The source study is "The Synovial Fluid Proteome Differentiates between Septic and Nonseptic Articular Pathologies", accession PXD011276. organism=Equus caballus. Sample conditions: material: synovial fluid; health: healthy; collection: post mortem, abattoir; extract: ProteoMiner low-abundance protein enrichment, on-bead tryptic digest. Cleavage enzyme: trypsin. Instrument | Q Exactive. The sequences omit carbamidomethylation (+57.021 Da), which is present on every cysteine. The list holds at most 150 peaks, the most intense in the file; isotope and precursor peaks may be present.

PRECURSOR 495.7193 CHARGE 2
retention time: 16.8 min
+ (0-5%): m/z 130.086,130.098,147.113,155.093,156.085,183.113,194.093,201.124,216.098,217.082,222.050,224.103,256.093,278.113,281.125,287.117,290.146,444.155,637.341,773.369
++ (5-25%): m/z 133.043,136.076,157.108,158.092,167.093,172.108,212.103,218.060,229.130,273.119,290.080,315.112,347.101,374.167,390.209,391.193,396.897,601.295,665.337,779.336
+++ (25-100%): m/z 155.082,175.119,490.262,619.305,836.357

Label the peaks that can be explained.
ion	m/z
y1+ +R	175.119
y2+ +D	290.146
y3+ +T	391.193
y4+ +V	490.262
y5+ +E	619.305
y6+ +C	779.336
y7+ +G	836.357
b2+ +GP	155.082
b3+ +G	212.103
y1-H2O+	157.108
y1-NH3+	158.092
y2-NH3+	273.119
y3-NH3+	374.167
y5-H2O+	601.295
b3-H2O+	194.093
int VT-H2O	183.113
int VT	201.124
int TD	217.082
int GC	218.060
int CE	290.080
int PGC	315.112
int GCE	347.101
int PGCE	444.155
imm(C(cam))	133.043
b2+ M+1	156.085

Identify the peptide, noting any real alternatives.
GPGCEVTDR
Certainty: secure

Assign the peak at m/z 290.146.
The identity of the m/z 290.146 peak is y2+: the last 2 residues (DR), charge 1+.

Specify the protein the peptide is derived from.
Complement component C8 beta chain (C8B, A0A3Q2LBD1), residues 531 to 539.

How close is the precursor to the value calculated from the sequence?
m/z calculated: 495.7191. Resulting error: +0.4 ppm.